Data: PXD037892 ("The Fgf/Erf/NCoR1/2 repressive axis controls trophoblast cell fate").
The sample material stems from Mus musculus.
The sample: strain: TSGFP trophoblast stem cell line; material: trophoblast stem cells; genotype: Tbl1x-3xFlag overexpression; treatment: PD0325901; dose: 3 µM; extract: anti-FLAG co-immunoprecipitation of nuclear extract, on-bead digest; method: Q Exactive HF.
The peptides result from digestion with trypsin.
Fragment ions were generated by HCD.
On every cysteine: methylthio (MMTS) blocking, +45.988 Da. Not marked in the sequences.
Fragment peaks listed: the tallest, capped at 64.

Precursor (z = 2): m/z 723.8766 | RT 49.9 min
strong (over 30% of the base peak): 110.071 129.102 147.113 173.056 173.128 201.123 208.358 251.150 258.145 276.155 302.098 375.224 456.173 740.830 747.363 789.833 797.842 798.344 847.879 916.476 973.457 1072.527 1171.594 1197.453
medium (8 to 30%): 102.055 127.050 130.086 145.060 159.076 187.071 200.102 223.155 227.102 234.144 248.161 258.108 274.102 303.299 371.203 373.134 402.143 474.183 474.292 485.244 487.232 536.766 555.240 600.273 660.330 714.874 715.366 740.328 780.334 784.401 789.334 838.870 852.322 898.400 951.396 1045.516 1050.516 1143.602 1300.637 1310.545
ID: RSSSELSPEVVEK (confidence 99%)
Elemental formula: C60H103N17O24
Calculated monoisotopic mass: 1445.7362 Da
Explained intensity: 34%
Bonds covered: 6 of 12
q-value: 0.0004
Residues whose order the peaks leave open: R1-L6, P8-E9
What each peak is: 973.46 is b9, 1072.53 is b10, 147.11 is y1, 1171.59 is b11, 258.15 is y2-H2O, 276.16 is y2, 747.36 is b7, 129.10 is y1-H2O, 375.22 is y3, 715.37 is precursor-NH3++, 1300.64 is b12, 102.06 is imm. E, 130.09 is y1-NH3, 1143.60 is a11, 487.23 is b9++, 474.29 is y4, 714.87 is precursor-H2O++, 536.77 is b10++, 660.33 is b6